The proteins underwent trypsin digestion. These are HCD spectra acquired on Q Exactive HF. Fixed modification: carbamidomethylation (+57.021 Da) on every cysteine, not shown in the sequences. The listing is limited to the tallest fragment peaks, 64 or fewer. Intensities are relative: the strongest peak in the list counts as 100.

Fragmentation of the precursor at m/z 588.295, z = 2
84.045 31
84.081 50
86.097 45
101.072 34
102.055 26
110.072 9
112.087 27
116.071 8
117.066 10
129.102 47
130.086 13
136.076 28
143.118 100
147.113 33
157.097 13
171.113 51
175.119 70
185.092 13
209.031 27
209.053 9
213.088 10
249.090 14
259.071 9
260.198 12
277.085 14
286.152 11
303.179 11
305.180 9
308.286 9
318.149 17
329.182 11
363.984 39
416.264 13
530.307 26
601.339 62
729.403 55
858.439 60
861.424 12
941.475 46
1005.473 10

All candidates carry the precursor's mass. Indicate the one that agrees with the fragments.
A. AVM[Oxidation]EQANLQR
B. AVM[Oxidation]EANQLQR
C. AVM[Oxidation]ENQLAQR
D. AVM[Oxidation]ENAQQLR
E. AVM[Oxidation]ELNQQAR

Select A (AVM[Oxidation]EQANLQR). Number of matched b and y ions: 10 for A, 8 for B, 7 for C, 7 for D and 6 for E.

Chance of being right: 0.99
Peak identities: 84.045 -> Imm-E-H2O, 86.097 -> Imm-L/I, 101.072 -> Imm-Q, 102.055 -> Imm-E, 112.087 -> Imm-R-NH3, 143.118 -> a2, 171.113 -> b2, 175.119 -> y1, 249.090 -> int M[Oxidation]E-CO, 277.085 -> int M[Oxidation]E, 286.152 -> y2-NH3, 303.179 -> y2, 318.149 -> b3, 416.264 -> y3, 530.307 -> y4, 601.339 -> y5, 729.403 -> y6, 858.439 -> y7, 941.475 -> y8-CH4SO, 1005.473 -> y8